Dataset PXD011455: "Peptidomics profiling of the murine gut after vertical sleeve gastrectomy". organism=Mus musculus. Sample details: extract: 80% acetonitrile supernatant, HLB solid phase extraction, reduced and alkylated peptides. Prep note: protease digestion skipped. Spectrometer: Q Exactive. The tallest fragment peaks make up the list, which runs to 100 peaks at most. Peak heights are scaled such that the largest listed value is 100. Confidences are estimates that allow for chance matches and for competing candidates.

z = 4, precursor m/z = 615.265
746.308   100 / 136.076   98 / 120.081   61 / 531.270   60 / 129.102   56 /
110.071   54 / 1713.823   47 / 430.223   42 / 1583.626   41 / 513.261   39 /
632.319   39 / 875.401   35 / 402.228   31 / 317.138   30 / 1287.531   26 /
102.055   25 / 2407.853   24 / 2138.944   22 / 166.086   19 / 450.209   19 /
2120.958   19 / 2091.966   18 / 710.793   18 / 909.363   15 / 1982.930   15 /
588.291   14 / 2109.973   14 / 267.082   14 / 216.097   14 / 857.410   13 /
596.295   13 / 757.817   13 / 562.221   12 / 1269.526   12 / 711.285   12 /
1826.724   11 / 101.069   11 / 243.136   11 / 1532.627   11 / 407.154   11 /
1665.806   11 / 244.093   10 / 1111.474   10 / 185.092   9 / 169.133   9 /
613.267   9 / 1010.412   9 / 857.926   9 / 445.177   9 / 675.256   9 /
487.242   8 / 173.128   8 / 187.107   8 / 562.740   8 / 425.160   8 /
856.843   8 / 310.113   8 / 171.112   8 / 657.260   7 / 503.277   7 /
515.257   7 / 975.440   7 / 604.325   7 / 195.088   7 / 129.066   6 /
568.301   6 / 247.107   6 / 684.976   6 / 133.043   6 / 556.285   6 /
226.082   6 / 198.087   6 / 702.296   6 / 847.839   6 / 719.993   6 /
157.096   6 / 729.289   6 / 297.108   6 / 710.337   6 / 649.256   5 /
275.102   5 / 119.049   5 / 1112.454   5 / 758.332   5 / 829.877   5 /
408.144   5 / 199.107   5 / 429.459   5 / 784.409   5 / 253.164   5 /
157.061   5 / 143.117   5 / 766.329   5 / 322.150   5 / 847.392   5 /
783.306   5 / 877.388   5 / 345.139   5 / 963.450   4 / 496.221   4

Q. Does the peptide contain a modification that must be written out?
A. Yes, it is modified: carbamidomethylation on C2.

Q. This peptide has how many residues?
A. 20 residues in total.

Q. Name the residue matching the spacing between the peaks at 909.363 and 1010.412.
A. Gap 101.049: threonine (T), residue mass 101.048.

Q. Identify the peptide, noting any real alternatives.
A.
- RC(+57.02)LTTNEYDGHTTYPSHQYD (99%)

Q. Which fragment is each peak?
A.
mz,ion
746.308,y6+
136.076,imm. Y
531.270,b4+
110.071,imm. H
430.223,b3+
1583.626,y13+
513.261,b4-H2O+
632.319,b5+
875.401,b7+
402.228,a3+
317.138,b2+
1287.531,y11-H2O+
102.055,imm. E
450.209,PSHQ internal
710.793,y12++
909.363,y7+
216.097,TN internal
562.221,y4+
1826.724,y15+
101.069,imm. Q
1532.627,b13-NH3+
407.154,y3-H2O+
244.093,NE internal
1111.474,y9+
185.092,PS internal
613.267,PSHQY internal
1010.412,y8+
425.160,y3+
856.843,y14++
310.113,DGH internal
503.277,a4+
604.325,a5+
195.088,GH internal
133.043,imm. C(cam)
226.082,NE-H2O internal
198.087,TN-H2O internal
847.839,y14-H2O++
157.096,PS-CO internal
729.289,y6-NH3+
297.108,y2+
649.256,y5+
408.144,y3-NH3+
766.329,b13-H2O++
322.150,PSH internal
783.306,y13-H2O++
345.139,TNE internal

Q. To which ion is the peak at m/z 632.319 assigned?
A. m/z 632.319, ion b5+, the first 5 residues (RCLTT), charge 1+.

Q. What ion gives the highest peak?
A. The peak at m/z 746.308 is assigned to y6+, which represents the last 6 residues (PSHQYD), charge 1+.